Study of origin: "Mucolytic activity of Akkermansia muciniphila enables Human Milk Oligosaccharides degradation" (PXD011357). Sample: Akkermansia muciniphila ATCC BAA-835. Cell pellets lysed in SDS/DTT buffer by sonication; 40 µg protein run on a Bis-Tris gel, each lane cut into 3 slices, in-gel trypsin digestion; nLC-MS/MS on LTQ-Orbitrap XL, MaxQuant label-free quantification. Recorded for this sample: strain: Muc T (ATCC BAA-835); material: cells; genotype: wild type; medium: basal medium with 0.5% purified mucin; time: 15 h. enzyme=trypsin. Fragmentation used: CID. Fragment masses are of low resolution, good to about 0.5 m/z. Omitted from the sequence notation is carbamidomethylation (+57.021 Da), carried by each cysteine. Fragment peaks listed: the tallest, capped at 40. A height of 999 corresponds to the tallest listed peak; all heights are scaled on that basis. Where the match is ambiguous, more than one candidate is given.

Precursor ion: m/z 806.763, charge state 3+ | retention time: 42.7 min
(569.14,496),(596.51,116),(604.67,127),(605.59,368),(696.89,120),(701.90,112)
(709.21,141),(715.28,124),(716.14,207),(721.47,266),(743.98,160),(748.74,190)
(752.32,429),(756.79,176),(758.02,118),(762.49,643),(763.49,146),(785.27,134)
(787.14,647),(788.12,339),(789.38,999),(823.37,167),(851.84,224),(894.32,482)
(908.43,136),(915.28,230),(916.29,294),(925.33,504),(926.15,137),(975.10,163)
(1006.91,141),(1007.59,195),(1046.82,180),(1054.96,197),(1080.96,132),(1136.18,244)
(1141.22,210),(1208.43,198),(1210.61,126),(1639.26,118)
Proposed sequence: AGEIVVFAQPVVSNIANGNEVYK
Confidence: near certain
Modifications: none | Source protein: Verru_Chthon cassette protein A (Amuc_0172, B2ULX2) | Organism: Akkermansia muciniphila | Precursor neutral mass: 2417.267 Da
Identified fragments: [(569.14, "b6"), (604.67, "y11^2"), (605.59, "b12^2"), (709.21, "y6"), (716.14, "b7"), (752.32, "y14^2"), (762.49, "b15^2"), (787.14, "b8"), (788.12, "b8 iso1"), (789.38, "b16-H2O^2"), (823.37, "y7"), (851.84, "y16^2"), (894.32, "y8"), (915.28, "b9"), (916.29, "y17-H2O^2"), (925.33, "y17^2"), (975.10, "y18^2"), (1007.59, "y9"), (1054.96, "b21^2"), (1080.96, "y20^2"), (1208.43, "y11"), (1210.61, "b12")]